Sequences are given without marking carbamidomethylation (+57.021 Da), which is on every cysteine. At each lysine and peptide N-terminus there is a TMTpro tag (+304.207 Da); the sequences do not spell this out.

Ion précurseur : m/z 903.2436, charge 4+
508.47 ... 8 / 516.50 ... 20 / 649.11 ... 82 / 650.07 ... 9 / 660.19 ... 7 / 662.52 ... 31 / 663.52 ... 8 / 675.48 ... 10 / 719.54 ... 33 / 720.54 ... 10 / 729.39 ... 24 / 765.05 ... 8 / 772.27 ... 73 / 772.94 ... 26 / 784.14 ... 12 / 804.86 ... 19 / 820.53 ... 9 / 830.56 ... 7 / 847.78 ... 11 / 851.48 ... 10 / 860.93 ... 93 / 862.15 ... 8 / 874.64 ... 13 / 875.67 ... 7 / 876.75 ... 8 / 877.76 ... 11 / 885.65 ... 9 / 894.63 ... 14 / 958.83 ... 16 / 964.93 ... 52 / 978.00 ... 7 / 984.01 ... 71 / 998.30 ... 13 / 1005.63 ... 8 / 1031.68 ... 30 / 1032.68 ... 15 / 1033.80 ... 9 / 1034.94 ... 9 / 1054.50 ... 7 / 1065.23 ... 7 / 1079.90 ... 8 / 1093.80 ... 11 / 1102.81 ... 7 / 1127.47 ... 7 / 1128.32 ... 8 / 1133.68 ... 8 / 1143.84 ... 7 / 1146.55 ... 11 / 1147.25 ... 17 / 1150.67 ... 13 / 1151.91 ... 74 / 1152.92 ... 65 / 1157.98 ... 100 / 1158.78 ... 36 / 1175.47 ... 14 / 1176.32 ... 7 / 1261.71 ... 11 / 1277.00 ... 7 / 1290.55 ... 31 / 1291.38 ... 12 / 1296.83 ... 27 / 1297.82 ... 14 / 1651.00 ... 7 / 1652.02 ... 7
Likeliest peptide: LQEAQMQQGPEAHKEPPAPSQGPGGK
Reliability: 0.99
Runners-up: none found
Modified residues: only the fixed ones; Elemental formula: C138[13C]21H256N38[15N]6O48S; Monoisotopic mass: 3608.9191 Da; Error: +7.2 ppm; Share of listed intensity explained: 61%; Bonds covered: 16 of 25; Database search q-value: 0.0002; Taxon: Homo sapiens; Stretches of unproven order: Q2-E3, A4-Q5, P10-A12, H13-E15, P19-S20, P23-G24, G25-K26
Matched peaks: y2 (508.47), y8^2 (516.50), y11^2 (649.11), y4 (662.52), y4+i (663.52), b3 (675.48), y5 (719.54), y5+i (720.54), b14^3 or b4-NH3 (729.39), y17^3 (765.05), b15^3 (772.27), y18^3 (784.14), b16^3 (804.86), y6-NH3 (830.56), y6 (847.78), b18^3 (860.93), b5 (874.64), b5+i (875.67), b21^3 (964.93), y14^2 (998.30), b6 (1005.63), y8 (1031.68), y8+i (1032.68), y25^3 (1065.23), y9 (1102.81), b7 (1133.68), y17^2 (1146.55), b15^2 (1157.98), y18^2 (1175.47), b8 (1261.71), b18^2 (1290.55), y11 (1296.83), y11+i (1297.82)

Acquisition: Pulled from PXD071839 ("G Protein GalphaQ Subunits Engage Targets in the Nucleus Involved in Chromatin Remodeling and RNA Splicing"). Species of origin: Homo sapiens. Proteolysis was carried out with trypsin. Instrument = Orbitrap Fusion; fragmentation = CID. Low-resolution MS/MS; allow 0.5 m/z on fragment masses.